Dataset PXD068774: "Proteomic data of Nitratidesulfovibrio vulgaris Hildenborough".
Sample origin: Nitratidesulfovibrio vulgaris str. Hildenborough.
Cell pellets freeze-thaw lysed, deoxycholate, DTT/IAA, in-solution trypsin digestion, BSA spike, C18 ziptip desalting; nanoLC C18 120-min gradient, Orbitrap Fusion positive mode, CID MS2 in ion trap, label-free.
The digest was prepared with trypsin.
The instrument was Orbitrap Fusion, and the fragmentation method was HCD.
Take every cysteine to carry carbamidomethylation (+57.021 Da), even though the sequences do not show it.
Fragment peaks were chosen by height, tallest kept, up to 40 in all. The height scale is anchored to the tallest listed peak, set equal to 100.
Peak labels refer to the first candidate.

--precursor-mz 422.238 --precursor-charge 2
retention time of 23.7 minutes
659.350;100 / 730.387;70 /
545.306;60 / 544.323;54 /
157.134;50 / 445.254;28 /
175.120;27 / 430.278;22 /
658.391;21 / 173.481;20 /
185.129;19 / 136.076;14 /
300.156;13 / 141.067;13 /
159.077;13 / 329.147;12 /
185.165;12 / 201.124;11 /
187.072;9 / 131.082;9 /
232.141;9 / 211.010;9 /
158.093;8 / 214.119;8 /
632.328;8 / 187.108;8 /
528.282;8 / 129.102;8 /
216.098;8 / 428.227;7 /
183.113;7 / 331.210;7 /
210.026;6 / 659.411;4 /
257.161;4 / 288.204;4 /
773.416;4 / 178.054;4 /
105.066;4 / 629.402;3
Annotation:
175.120 → y1 +R
232.141 → y2 +G
331.210 → y3 +V
445.254 → y4 +N
544.323 → y5 +V
659.350 → y6 +D
730.387 → y7 +A
185.129 → b2 +LA
300.156 → b3 +D
158.093 → y1-NH3
428.227 → y4-NH3
157.134 → a2
159.077 → internal-AD-CO
187.072 → internal-AD
214.119 → internal-VN
329.147 → internal-DVN
Match: LADVNVGR [99%]
PTMs: none | Monoisotopic mass: 842.4610 Da | Measured neutral mass: 842.461 Da | Residues the ladder does not order: none